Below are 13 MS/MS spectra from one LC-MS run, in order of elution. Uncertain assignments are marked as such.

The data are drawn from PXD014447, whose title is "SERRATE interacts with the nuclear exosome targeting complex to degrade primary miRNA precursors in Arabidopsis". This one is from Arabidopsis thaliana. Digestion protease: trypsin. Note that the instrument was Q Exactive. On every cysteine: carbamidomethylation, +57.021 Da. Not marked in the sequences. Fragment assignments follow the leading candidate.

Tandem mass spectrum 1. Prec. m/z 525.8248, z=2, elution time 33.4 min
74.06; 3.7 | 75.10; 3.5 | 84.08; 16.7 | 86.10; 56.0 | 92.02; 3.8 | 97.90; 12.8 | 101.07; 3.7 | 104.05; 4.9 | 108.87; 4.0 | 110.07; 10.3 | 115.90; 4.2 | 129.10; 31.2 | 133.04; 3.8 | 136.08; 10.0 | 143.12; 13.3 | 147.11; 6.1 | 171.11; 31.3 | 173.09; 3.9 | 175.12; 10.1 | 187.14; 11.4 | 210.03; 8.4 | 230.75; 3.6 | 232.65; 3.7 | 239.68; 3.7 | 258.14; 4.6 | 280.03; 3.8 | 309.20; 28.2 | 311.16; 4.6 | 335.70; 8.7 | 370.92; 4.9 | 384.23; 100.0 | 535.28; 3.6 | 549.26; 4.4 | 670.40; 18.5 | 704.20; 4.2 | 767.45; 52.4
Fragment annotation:
imm(K-NH3): 84.08
imm(L/I): 86.10
a2: 143.12
b2: 171.11
y1: 175.12
y6²⁺: 335.70
y7²⁺: 384.23
y6: 670.40
y7: 767.45
Peptide candidates:
1) AVIPPGKNVR (0.90)

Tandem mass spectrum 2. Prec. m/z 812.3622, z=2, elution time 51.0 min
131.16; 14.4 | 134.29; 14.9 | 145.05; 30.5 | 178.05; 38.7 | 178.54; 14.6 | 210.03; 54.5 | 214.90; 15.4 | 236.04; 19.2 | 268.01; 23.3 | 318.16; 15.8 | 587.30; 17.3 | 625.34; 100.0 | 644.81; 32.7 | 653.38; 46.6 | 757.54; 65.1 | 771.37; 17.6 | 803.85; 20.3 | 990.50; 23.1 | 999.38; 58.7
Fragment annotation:
y11²⁺: 587.30
y6: 625.34
y12²⁺: 644.81
precursor-NH3²⁺: 803.85
b9: 999.38
Peptide candidates:
1) GYDDRGGYDAPPQGR (0.60)

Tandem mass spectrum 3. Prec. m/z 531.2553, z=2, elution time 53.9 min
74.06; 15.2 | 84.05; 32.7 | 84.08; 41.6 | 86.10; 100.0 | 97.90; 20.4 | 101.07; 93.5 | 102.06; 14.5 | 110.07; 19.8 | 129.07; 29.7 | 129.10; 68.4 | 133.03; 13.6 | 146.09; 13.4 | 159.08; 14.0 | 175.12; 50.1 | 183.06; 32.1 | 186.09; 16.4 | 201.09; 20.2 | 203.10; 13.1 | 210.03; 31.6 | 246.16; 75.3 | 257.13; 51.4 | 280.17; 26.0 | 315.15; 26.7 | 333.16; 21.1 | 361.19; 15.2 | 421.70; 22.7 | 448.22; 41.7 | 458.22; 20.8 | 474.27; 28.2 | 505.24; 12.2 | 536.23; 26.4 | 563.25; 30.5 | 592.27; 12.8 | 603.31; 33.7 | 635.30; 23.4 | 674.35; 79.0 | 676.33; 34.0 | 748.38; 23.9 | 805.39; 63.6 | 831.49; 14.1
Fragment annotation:
imm(E-H2O): 84.05
imm(L/I): 86.10
a2: 101.07
imm(E): 102.06
b2: 129.07
y1: 175.12
internal-GQ: 186.09
internal-AE: 201.09
y2: 246.16
b3: 257.13
y3: 361.19
y8-H2O²⁺: 458.22
y4: 474.27
y5: 603.31
y6: 674.35
y7: 805.39
Peptide candidates:
1) AGQMAELDAR (0.99)

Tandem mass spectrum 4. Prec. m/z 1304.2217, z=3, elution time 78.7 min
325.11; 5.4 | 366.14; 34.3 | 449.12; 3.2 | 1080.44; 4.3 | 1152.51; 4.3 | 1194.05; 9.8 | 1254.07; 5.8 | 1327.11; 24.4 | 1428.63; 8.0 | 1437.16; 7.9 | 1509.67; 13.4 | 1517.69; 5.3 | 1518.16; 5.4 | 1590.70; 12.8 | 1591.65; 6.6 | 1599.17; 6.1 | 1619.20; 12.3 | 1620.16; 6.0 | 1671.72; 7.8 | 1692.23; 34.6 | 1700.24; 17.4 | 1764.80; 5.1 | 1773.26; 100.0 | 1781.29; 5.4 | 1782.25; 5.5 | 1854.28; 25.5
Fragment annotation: none made
Peptide candidates: no confident match

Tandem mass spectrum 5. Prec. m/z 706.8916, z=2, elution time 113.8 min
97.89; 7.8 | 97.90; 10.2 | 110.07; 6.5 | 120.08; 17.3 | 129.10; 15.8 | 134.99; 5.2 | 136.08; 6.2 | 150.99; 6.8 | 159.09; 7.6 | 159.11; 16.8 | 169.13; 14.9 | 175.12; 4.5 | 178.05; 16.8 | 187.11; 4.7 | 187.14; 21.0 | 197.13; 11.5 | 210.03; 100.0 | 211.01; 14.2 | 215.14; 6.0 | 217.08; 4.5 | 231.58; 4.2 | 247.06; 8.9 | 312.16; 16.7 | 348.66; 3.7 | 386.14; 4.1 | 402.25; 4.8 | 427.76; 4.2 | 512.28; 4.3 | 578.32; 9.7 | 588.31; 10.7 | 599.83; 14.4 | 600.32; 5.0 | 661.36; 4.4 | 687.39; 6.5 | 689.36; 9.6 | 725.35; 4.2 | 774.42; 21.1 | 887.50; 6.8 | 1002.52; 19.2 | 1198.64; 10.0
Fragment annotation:
y1: 175.12
a2: 187.14
b2-H2O: 197.13
b2: 215.14
internal-PVD: 312.16
y3: 402.25
internal-PVDLS: 512.28
y5: 588.31
y11²⁺: 599.83
y6: 687.39
y7: 774.42
y8: 887.50
y9: 1002.52
y11: 1198.64
Peptide candidates:
1) TLPVDLSVGELNR (0.99)

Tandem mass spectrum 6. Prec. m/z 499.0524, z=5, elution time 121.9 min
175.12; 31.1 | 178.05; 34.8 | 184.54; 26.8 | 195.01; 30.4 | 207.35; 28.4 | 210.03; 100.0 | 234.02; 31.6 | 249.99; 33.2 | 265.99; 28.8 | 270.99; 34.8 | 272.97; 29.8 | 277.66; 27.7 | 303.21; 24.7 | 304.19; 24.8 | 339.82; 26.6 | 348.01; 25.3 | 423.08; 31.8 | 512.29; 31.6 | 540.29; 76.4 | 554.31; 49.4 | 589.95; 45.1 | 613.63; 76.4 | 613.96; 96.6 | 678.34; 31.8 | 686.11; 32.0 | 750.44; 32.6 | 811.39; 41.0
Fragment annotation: none made
Peptide candidates: no reliable match

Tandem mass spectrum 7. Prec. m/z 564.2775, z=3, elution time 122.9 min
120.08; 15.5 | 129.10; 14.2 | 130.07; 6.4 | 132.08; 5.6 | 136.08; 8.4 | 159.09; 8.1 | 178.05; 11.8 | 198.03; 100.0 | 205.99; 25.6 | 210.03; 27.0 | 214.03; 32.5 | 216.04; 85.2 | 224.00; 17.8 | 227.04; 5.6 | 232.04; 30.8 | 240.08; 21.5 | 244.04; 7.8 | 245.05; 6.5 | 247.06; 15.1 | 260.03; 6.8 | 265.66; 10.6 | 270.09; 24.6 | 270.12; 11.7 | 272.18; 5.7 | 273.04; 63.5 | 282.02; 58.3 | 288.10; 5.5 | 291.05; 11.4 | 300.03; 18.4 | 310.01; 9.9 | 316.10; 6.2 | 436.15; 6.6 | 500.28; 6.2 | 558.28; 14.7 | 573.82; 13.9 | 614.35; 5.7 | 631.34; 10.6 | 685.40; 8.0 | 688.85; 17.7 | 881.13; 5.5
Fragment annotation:
imm(F): 120.08
imm(W): 159.09
y4²⁺: 265.66
precursor-H2O³⁺: 558.28
y9²⁺: 573.82
y10²⁺: 631.34
y11²⁺: 688.85
Peptide candidates:
1) QWDDFLQLDAQRR (0.85)

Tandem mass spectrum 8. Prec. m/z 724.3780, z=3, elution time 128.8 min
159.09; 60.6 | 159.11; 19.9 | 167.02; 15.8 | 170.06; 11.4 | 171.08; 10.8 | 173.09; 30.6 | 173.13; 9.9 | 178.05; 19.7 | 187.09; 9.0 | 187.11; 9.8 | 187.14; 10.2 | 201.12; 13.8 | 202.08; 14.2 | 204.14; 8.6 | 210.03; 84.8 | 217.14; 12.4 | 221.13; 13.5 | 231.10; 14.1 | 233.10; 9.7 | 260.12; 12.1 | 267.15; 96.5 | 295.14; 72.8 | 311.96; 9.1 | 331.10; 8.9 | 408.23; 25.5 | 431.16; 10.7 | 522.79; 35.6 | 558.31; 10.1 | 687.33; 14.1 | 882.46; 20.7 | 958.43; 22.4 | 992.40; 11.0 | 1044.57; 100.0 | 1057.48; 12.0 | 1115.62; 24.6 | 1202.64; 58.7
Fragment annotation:
internal-SI-CO: 173.13
internal-SI: 201.12
internal-TE: 231.10
internal-MT: 233.10
a2: 267.15
b2: 295.14
b3: 408.23
y9²⁺: 522.79
y10²⁺: 558.31
y16²⁺: 882.46
y9: 1044.57
y10: 1115.62
y11: 1202.64
Peptide candidates:
1) FFLMTESISAPTTEAEKLR (0.90)

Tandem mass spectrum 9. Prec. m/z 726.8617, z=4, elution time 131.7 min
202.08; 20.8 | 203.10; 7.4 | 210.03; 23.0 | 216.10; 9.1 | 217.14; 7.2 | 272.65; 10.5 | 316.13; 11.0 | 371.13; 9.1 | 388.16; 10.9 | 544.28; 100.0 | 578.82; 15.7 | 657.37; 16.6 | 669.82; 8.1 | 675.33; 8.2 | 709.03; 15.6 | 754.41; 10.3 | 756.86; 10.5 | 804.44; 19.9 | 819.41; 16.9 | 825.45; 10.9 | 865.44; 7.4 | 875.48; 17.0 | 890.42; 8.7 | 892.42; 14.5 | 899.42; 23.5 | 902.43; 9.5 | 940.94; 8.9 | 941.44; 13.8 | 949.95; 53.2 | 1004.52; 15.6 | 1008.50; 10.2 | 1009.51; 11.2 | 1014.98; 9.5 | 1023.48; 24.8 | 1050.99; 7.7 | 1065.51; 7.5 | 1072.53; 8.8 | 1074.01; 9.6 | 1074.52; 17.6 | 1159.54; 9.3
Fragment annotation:
y5²⁺: 272.65
y5: 544.28
y6: 657.37
b13²⁺: 675.33
b14²⁺: 756.86
y7: 804.44
b17-H2O²⁺: 892.42
y9: 1004.52
b20²⁺: 1050.99
Peptide candidates:
1) GMKSENEKFAGGLYTTSVEAFIPNTGR (0.90)

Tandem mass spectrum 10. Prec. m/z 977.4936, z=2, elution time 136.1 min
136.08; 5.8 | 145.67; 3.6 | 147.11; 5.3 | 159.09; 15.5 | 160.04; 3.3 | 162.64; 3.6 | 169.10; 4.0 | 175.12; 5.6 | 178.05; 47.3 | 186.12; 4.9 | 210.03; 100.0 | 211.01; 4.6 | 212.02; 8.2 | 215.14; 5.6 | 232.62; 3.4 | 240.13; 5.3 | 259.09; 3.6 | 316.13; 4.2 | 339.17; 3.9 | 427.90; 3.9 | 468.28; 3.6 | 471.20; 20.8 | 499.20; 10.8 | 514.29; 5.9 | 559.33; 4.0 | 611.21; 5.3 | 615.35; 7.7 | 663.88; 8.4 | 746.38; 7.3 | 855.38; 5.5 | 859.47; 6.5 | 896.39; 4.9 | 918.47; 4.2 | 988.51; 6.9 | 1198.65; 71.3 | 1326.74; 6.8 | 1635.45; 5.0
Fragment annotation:
imm(W): 159.09
y1: 175.12
internal-EKPL: 468.28
a4: 471.20
b4: 499.20
y4: 514.29
b5-NH3: 611.21
y5: 615.35
y11²⁺: 663.88
y6: 746.38
y7: 859.47
y8: 988.51
y10: 1198.65
y11: 1326.74
Peptide candidates:
1) [Gln->pyro-Glu]-QSNWEKPLELMTPLER (0.99)

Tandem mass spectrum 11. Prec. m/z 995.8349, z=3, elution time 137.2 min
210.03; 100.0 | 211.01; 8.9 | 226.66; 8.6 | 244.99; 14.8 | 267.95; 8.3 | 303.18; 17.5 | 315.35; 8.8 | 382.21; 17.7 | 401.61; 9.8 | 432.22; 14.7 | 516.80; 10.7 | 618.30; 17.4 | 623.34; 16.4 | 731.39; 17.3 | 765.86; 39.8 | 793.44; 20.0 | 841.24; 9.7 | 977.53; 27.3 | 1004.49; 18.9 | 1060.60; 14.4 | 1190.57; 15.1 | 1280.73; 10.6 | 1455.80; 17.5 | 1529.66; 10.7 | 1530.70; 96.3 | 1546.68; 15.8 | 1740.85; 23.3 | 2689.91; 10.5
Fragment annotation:
y2: 303.18
internal-PGIN: 382.21
y3: 432.22
y4: 618.30
b12²⁺: 623.34
y5: 731.39
y12²⁺: 765.86
b7: 793.44
y7: 1004.49
b10: 1060.60
y9: 1190.57
b14: 1455.80
y12: 1530.70
y14: 1740.85
Peptide candidates:
1) KIM[Oxidation]TVGFPGINAPIPENADSWLWEQR (0.90)

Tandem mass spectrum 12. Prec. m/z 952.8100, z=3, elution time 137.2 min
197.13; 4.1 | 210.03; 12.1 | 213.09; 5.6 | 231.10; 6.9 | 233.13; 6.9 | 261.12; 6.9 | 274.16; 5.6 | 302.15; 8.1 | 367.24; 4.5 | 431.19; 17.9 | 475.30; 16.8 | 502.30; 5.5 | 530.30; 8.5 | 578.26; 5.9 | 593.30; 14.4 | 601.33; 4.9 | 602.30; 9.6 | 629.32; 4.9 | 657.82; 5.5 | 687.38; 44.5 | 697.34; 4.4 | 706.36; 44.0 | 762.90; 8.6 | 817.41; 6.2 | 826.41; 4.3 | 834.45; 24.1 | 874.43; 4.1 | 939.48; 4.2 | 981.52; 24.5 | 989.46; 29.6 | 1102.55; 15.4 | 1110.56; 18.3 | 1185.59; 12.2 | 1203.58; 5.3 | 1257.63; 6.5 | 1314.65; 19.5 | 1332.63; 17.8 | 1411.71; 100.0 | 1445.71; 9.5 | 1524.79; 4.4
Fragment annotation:
internal-PD: 213.09
internal-TE: 231.10
a2: 233.13
b2: 261.12
internal-PGF: 302.15
internal-PIGV: 367.24
internal-PGFE: 431.19
y4: 475.30
a5: 502.30
b5: 530.30
internal-PGFEF: 578.26
b6: 601.33
y10²⁺: 629.32
y6: 687.38
y12²⁺: 706.36
y13²⁺: 762.90
b8: 817.41
y7: 834.45
b9: 874.43
y8: 981.52
b10: 989.46
b11: 1102.55
y9: 1110.56
b12-H2O: 1185.59
b12: 1203.58
y10: 1257.63
y11: 1314.65
b13: 1332.63
y12: 1411.71
b14: 1445.71
y13: 1524.79
Peptide candidates:
1) YPIGVASEGDITELPGFEFFPDTKAR (0.80)
2) PYIGVASEGDITELPGFEFFPDTKAR (0.15)
Two adjacent residues could be the other way round.

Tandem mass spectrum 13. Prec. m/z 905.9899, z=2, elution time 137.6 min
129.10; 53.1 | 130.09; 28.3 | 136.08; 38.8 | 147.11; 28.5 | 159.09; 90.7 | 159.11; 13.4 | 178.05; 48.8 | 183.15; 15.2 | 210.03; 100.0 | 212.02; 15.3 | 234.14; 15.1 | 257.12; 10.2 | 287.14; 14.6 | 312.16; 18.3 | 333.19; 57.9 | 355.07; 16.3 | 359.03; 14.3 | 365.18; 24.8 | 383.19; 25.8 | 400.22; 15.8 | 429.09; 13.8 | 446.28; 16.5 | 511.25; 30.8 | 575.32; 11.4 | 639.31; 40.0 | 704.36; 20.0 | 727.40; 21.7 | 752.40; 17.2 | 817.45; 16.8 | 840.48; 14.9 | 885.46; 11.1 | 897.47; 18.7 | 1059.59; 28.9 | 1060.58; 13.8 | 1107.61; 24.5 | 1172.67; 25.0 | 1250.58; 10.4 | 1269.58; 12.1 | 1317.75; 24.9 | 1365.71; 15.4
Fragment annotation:
y1-H2O: 129.10
y1-NH3: 130.09
y1: 147.11
imm(W): 159.09
internal-QQ: 257.12
internal-SAQ: 287.14
b3: 312.16
y2: 333.19
b4-H2O: 365.18
b4: 383.19
internal-ISAQ: 400.22
y3: 446.28
b5: 511.25
y4: 575.32
b6: 639.31
y5: 704.36
b7: 752.40
y6: 817.45
precursor-NH3²⁺: 897.47
y8: 1059.59
b10: 1107.61
y9: 1172.67
b12: 1365.71
Peptide candidates:
1) [Gln->pyro-Glu]-QISAQQINKIEELWK (0.99)